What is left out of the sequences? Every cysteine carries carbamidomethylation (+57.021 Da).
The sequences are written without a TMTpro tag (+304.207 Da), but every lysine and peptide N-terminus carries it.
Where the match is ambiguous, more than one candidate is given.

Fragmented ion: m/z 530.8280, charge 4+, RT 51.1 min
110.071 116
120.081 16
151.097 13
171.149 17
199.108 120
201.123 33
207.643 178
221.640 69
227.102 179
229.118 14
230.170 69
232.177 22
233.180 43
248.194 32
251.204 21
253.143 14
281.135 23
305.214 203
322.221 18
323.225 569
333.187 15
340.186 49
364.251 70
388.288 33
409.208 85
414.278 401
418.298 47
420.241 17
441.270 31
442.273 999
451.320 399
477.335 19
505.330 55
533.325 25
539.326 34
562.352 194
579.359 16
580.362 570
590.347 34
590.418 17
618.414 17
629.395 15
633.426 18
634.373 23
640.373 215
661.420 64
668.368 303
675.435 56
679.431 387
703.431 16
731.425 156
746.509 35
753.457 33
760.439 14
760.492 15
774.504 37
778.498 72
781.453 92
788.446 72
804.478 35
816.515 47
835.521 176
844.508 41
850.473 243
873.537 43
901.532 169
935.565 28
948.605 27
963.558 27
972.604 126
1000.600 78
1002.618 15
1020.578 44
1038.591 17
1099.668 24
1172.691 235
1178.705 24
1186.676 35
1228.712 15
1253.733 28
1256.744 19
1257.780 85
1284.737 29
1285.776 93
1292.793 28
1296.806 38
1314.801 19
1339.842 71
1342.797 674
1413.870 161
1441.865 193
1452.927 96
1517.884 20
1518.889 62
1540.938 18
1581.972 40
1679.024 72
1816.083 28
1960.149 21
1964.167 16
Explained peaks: 451.32 is y1 +K, 580.36 is y2 +E, 679.43 is y3 +V, 778.50 is y4 +V, 1342.80 is b6, 1441.87 is b7 +V, 1540.94 is b8 +V, 562.35 is y2-H2O, 661.42 is y3-H2O, 760.49 is y4-H2O, 1314.80 is a6, 1413.87 is a7, 305.21 is cleaved tag
Candidate peptides:
1. YLSQKNVVEK (fairly high)
Precursor error: +0.3 ppm
Matched intensity: 30%
Cleavages seen: 4 of 9
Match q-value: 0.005

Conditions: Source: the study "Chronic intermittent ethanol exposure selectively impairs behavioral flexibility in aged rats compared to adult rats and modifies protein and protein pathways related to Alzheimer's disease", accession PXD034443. The sample is from Rattus norvegicus. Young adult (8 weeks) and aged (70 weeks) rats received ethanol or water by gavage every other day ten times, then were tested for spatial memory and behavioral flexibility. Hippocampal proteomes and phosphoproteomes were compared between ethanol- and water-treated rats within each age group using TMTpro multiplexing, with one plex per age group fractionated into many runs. Conditions of this sample: material: hippocampus; time: aged (70 weeks old at start); tmt mix: ethanol gavage and water gavage rats; fraction: 11. The peptides come from proteins digested with trypsin. The spectra were recorded on Q Exactive HF.